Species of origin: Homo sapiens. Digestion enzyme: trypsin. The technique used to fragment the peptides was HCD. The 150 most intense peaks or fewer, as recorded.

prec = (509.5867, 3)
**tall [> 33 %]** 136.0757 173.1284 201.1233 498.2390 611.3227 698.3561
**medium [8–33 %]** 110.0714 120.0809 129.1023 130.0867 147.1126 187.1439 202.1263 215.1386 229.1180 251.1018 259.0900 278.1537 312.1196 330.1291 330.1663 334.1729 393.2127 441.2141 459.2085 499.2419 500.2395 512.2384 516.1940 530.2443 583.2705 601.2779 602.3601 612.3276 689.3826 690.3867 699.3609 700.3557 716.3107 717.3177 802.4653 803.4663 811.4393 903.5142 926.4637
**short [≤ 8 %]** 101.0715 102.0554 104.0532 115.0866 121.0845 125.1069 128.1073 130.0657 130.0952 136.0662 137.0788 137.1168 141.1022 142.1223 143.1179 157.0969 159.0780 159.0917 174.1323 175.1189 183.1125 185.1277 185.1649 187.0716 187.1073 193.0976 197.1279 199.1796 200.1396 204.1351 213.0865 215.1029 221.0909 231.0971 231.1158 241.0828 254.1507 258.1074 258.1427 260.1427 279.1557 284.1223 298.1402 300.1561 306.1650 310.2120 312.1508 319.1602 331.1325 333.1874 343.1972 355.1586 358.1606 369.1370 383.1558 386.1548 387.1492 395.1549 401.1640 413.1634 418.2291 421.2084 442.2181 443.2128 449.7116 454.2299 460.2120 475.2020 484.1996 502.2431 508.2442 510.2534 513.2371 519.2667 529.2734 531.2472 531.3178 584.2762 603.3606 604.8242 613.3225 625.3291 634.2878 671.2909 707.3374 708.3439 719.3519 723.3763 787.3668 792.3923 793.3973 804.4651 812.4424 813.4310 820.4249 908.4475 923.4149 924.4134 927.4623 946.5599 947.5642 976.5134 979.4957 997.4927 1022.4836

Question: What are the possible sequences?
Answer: TVEEAADLSLGYMK
Posterior probability: 99%

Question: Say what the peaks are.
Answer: 147.1126: y1, 278.1537: y2, 441.2141: y3, 498.2390: y4, 611.3227: y5, 306.1650: y5^2+, 698.3561: y6, 811.4393: y7, 926.4637: y8, 201.1233: b2, 330.1663: b3, 459.2085: b4, 530.2443: b5, 601.2779: b6, 716.3107: b7, 129.1023: y1-18, 130.0867: y1-17, 260.1427: y2-18, 908.4475: y8-18, 979.4957: y9-18, 183.1125: b2-18, 512.2384: b5-18, 583.2705: b6-18, 173.1284: a2, 159.0780: int(AD-28), 187.0716: int(AD), 193.0976: int(GY-28), 221.0909: int(GY), 229.1180: int(VE), 231.0971: int(EE-28), 241.0828: int(EE-18), 258.1074: int(AAD), 258.1427: int(SLG), 259.0900: int(EE), 300.1561: int(ADL), 312.1196: int(EEA-18), 330.1291: int(EEA), 358.1606: int(VEE), 387.1492: int(EAAD), 401.1640: int(EEAA), 421.2084: int(SLGY), 102.0554: imm E, 104.0532: imm M, 136.0757: imm Y, 137.0788: imm Y 13C, 174.1323: a2 13C, 202.1263: b2 13C, 279.1557: y2 13C, 331.1325: int(EEA) 13C, 442.2181: y3 13C, 460.2120: b4 13C, 499.2419: y4 13C, 513.2371: b5-18 13C, 531.2472: b5 13C, 584.2762: b6-18 13C, 612.3276: y5 13C, 699.3609: y6 13C, 717.3177: b7 13C, 812.4424: y7 13C, 927.4623: y8 13C

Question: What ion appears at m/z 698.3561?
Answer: Assignment for m/z 698.3561: y6, i.e. the last 6 residues (SLGYMK), charge 1+.

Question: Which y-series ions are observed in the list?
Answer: y1, y2, y3, y4, y5, y6, y7 and y8.

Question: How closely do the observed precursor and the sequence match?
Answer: Theoretical m/z 509.5851; mass error +3.2 ppm.